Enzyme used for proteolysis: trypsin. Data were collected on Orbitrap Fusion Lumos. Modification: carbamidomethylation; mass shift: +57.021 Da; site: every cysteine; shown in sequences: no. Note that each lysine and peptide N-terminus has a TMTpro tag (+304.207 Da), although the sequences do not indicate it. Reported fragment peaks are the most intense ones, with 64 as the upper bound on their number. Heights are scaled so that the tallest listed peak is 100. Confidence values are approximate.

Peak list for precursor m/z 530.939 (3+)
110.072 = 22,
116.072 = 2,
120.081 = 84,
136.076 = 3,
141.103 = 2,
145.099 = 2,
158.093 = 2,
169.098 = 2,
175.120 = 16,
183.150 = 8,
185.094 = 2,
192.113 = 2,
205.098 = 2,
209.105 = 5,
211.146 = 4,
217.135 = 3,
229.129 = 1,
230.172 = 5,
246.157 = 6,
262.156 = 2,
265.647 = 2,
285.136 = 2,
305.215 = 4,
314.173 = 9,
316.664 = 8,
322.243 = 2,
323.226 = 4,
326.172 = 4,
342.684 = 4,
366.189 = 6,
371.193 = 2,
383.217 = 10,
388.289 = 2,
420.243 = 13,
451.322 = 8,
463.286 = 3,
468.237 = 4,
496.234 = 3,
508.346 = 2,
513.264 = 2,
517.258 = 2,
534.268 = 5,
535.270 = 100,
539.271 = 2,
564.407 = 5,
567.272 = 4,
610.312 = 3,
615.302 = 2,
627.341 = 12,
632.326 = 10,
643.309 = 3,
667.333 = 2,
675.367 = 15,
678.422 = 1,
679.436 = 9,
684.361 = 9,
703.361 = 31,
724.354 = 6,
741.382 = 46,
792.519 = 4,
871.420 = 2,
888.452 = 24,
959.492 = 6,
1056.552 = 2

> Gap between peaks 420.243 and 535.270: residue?
Delta = 115.027; match: aspartate (D) (residue mass 115.027).

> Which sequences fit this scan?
{"DDPAFGGPFHAR": "99%"}

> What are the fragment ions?
175.120 y1, 246.157 y2, 383.217 y3, 192.113 y3++, 265.647 y4++, 627.341 y5, 314.173 y5++, 684.361 y6, 342.684 y6++, 741.382 y7, 371.193 y7++, 888.452 y8, 959.492 y9, 1056.552 y10, 420.243 b1, 535.270 b2, 632.326 b3, 703.361 b4, 158.093 y1-NH3, 229.129 y2-NH3, 366.189 y3-NH3, 513.264 y4-NH3, 610.312 y5-NH3, 667.333 y6-NH3, 724.354 y7-NH3, 871.420 y8-NH3, 517.258 b2-H2O, 675.367 a4, 141.103 internal-PA-CO, 169.098 internal-PA, 205.098 internal-FG, 209.105 internal-HA, 285.136 internal-FH, 110.072 Imm-H, 120.081 Imm-F, 305.215 tag ion

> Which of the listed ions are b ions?
b1, b2, b3 and b4.

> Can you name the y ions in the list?
y1, y2, y3, y4, y5, y6, y7, y8, y9 and y10.